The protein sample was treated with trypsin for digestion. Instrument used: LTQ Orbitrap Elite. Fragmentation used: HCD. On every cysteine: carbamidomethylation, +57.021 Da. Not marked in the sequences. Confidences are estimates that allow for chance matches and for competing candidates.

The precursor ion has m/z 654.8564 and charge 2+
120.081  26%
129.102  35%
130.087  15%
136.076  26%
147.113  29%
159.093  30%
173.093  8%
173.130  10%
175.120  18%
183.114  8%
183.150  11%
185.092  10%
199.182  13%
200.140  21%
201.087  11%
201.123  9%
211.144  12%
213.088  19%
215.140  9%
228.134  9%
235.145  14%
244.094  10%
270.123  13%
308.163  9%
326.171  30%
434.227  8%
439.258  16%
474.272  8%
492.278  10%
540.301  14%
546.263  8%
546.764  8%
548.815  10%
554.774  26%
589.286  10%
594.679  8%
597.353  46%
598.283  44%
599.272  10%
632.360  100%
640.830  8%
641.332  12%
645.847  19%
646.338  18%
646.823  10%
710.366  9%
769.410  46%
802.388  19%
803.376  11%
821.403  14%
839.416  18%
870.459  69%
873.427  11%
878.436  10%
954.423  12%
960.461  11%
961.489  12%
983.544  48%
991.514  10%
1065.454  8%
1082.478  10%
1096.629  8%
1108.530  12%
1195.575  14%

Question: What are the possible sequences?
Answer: DPILTHPVFNR (99%)

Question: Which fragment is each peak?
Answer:
632.360 y5
870.459 y7
983.544 y8
769.410 y6
597.353 y10++
326.171 b3
120.081 imm. F
213.088 b2
645.847 prec-H2O++
175.120 y1
646.338 prec-NH3++
439.258 b4
540.301 b5
211.144 int. PI
183.150 int. PI-CO
548.815 y9++
492.278 y8++
185.092 a2
215.140 int. LT
308.163 b3-H2O
1096.629 y9

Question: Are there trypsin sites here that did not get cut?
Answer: Zero.

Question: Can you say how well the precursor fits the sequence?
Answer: m/z (calc) = 654.8566; error = -0.3 ppm.

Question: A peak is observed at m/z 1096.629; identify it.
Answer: Ion y9 is the peak at m/z 1096.629: the last 9 residues (ILTHPVFNR), charge 1+.

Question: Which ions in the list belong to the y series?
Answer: y1, y5, y6, y7, y8, y9 and y10.